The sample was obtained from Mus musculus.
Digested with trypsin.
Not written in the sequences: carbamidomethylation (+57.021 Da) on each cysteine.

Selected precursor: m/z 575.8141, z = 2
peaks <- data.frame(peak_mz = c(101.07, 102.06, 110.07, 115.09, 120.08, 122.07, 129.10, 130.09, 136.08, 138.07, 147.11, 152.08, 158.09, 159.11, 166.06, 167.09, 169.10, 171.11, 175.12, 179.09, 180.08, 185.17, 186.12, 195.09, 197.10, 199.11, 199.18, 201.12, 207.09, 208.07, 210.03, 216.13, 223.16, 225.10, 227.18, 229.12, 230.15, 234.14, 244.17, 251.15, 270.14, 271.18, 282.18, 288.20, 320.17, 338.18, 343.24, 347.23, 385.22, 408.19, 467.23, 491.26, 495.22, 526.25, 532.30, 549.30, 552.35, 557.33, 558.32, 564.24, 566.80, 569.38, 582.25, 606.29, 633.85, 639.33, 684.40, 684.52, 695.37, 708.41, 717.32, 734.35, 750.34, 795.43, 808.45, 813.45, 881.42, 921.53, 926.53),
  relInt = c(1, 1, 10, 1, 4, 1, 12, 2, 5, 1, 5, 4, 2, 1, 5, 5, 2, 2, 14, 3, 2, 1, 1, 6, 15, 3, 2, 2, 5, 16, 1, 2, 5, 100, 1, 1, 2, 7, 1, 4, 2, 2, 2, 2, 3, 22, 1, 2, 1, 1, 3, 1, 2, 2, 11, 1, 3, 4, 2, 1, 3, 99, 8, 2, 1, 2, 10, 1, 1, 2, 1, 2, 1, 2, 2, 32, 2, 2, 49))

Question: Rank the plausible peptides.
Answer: SHIEDPALIR
How sure: confident, 99%

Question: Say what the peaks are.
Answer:
m/z 102.06: imm E
m/z 110.07: imm H
m/z 158.09: y1-NH3
m/z 169.10: internal PA
m/z 175.12: y1
m/z 197.10: a2
m/z 199.18: internal LI-CO
m/z 207.09: b2-H2O
m/z 223.16: internal HI-CO
m/z 225.10: b2
m/z 227.18: internal LI
m/z 251.15: internal HI
m/z 271.18: y2-NH3
m/z 282.18: internal PAL
m/z 288.20: y2
m/z 320.17: b3-H2O
m/z 338.18: b3
m/z 467.23: b4
m/z 495.22: internal HIED
m/z 532.30: y9^2
m/z 552.35: y5-NH3
m/z 564.24: b5-H2O
m/z 569.38: y5
m/z 582.25: b5
m/z 684.40: y6
m/z 750.34: b7
m/z 795.43: y7-H2O
m/z 813.45: y7
m/z 926.53: y8

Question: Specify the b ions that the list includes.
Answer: b2, b3, b4, b5 and b7.

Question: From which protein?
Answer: NADH dehydrogenase [ubiquinone] 1 beta subcomplex subunit 4 (Ndufb4, Q9CQC7), residues 58 to 67.

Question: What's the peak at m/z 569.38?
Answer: The annotation at m/z 569.38 is y5, which stands for the last 5 residues (PALIR), charge 1+.

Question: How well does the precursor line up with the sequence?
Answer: m/z (calc) = 575.8144; error = -0.5 ppm.